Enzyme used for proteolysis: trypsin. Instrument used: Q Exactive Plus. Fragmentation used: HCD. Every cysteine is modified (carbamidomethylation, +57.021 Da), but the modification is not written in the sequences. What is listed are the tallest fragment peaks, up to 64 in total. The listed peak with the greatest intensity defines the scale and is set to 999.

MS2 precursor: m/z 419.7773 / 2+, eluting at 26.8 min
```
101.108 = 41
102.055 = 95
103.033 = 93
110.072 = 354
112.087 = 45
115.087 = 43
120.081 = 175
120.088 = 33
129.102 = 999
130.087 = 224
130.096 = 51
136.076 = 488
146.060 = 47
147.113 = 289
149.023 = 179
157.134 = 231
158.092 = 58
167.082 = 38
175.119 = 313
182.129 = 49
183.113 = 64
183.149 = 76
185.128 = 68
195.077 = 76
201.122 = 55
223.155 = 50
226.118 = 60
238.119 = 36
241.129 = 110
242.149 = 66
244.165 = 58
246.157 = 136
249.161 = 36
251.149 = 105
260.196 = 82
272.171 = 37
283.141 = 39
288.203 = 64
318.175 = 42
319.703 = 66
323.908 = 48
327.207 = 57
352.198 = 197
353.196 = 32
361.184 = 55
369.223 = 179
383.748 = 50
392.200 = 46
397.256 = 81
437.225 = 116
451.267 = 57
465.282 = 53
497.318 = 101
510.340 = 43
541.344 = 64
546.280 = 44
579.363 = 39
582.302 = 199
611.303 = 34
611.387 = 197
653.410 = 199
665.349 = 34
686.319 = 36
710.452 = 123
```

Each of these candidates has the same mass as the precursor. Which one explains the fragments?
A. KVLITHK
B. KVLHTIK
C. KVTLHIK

C
Match counts for b and y ions: 3 for A, 5 for B and 7 for C.

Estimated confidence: firm
Peak labels:
* 101.108 = a1
* 110.072 = immonium H
* 129.102 = y1-H2O
* 130.087 = y1-NH3
* 147.113 = y1
* 260.196 = y2
* 352.198 = int. TLH
* 397.256 = y3
* 451.267 = int. VTLH
* 465.282 = int. TLHI
* 510.340 = y4
* 579.363 = b5
* 611.387 = y5
* 710.452 = y6
Probably co-isolated: AIGVKPPR, 2+, precursor 419.27. Ions: y1 175.119, b2 185.128, b3 242.149, y2 272.171, y3 369.223, y4 497.318, y6 653.410